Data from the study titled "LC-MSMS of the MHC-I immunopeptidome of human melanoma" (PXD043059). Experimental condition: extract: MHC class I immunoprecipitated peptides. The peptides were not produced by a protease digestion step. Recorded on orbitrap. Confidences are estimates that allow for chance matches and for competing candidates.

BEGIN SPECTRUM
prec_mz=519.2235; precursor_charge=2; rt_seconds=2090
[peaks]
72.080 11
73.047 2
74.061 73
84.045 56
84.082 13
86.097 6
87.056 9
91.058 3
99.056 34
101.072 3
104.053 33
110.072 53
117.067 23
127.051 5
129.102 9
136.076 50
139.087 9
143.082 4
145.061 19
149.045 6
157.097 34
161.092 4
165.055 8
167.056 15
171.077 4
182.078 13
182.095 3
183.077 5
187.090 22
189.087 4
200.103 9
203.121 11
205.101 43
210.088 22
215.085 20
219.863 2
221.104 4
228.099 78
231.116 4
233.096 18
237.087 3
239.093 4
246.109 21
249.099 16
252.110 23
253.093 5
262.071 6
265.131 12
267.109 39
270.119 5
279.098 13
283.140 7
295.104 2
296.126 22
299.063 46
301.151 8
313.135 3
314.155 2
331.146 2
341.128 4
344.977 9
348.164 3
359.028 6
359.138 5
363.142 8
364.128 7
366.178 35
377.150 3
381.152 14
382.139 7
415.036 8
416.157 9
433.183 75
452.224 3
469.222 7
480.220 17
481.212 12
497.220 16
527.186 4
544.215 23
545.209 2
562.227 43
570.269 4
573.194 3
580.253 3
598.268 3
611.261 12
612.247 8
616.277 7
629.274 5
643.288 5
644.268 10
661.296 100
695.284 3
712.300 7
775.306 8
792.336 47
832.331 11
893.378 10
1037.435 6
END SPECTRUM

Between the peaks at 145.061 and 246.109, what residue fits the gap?
Delta = 101.048; match: threonine (T) (residue mass 101.048).

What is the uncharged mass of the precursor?
Computed: 1036.432 Da. Method: (m/z − 1.00728) × 2.

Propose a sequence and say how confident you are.
GSTMVEHNY
Estimated probability: 0.99

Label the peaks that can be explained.
72.080	imm V
74.061	imm T
84.045	imm E-H2O
87.056	imm N
104.053	imm M
110.072	imm H
117.067	a2
127.051	b2-H2O
136.076	imm Y
145.061	b2
161.092	int(ST-CO)
171.077	int(ST-H2O)
189.087	int(ST)
203.121	int(MV-CO)
205.101	int(TM-CO)
215.085	int(TM-H2O)
228.099	b3-H2O
231.116	int(MV)
233.096	int(TM)
246.109	b3
249.099	int(EH-H2O)
252.110	int(HN)
267.109	int(EH)
279.098	y2-NH3
296.126	y2
359.138	b4-H2O
363.142	int(EHN-H2O)
366.178	int(VEH)
377.150	b4
381.152	int(EHN)
416.157	y3-NH3
433.183	y3
480.220	int(VEHN)
497.220	int(MVEH)
544.215	y4-H2O
562.227	y4
643.288	y5-H2O
644.268	y5-NH3
661.296	y5
775.306	y6-NH3
792.336	y6
893.378	y7
1037.435	p

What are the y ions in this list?
y2, y3, y4, y5, y6 and y7.

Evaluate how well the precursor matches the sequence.
The deviation from the calculated m/z of 519.2215 is +3.9 ppm.